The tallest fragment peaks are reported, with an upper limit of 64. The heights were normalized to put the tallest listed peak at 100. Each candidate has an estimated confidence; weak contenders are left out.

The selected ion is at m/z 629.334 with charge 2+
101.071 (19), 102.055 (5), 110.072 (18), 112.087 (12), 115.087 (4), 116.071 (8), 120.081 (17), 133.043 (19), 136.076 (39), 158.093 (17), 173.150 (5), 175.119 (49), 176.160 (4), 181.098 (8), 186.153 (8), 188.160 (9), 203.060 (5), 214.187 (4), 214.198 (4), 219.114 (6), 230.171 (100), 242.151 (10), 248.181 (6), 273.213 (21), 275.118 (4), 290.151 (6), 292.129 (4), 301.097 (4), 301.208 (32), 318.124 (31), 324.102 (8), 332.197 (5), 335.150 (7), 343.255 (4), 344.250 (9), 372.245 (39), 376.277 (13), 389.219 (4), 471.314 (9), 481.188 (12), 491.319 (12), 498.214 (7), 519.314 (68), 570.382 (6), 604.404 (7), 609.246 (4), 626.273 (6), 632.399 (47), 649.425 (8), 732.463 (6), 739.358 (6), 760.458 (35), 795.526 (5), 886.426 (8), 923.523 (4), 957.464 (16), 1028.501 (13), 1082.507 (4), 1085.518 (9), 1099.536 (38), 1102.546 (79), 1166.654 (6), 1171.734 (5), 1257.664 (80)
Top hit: [+229.1629]-AAFLQYC[+57.0215]R
Estimated probability: 0.99
Modifications: a TMT 6/10/11-plex tag on the N-terminus and carbamidomethylation on C7
Monoisotopic mass: 1256.6539 Da
Bonds covered: 7 of 7
Taxon: Homo sapiens
Residues the ladder does not order: none
Fragment matches: 175.119 y1 +R, 335.150 y2 +C[+57.0215], 498.214 y3 +Y, 626.273 y4 +Q, 739.358 y5 +L, 886.426 y6 +F, 957.464 y7 +A, 301.208 b1 +[+229.1629]-A, 372.245 b2 +A, 519.314 b3 +F, 632.399 b4 +L, 760.458 b5 +Q, 923.523 b6 +Y, 158.093 y1-NH3, 318.124 y2-NH3, 481.188 y3-NH3, 609.246 y4-NH3, 273.213 a1, 344.250 a2, 491.319 a3, 604.404 a4, 732.463 a5, 1257.664 precursor, 219.114 internal AF, 242.151 internal LQ, 292.129 internal QY, 324.102 internal YC[+57.0215], 332.197 internal AFL, 389.219 internal FLQ, 101.071 Q immonium, 112.087 R-NH3 immonium, 120.081 F immonium, 133.043 C(cam) immonium, 136.076 Y immonium, 230.171 whole tag

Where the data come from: The origin of the sample is Homo sapiens. The sample: strain: iPSC line with NKX2-1 GFP and SFTPC tdTomato reporters; material: iPSC-derived alveolar epithelial type 2 cells; genotype: doxycycline-inducible KRAS G12D in AAVS1; extract: whole proteome; tmt mix: doxycycline vs vehicle. Digestion of the proteins employed trypsin. The instrument in this experiment was Q Exactive HF-X. Fragment peaks have been charge-reduced to 1+ wherever their charge could be determined.